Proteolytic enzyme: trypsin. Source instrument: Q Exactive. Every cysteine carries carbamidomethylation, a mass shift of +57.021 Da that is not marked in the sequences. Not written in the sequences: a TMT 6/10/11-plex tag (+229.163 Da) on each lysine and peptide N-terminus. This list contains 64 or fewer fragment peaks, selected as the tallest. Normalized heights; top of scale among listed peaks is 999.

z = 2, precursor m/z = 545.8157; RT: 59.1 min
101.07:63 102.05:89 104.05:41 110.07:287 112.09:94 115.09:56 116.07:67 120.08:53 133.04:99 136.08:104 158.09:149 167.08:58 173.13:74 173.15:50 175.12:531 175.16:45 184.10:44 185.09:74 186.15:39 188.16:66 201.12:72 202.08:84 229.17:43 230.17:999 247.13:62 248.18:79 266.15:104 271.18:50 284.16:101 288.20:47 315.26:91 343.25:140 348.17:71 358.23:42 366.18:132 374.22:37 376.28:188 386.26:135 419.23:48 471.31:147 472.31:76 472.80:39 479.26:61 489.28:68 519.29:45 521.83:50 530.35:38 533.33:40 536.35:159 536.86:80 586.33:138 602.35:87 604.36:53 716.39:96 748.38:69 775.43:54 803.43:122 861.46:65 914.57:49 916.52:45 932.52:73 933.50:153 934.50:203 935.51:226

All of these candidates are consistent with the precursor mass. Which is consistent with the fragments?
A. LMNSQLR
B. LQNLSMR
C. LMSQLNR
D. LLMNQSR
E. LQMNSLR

The answer is E.

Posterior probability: 98%
Marked peaks: immonium Q 101.07 | immonium M 104.05 | immonium R-NH3 112.09 | y1-NH3 158.09 | y1 175.12 | cleaved tag 230.17 | y2-NH3 271.18 | y2 288.20 | a1 315.26 | b1 343.25 | y6-NH3 2+ 366.18 | b2 471.31 | y4 489.28 | b3 602.35 | b4 716.39 | y6 748.38 | a5 775.43 | b5 803.43 | b6 916.52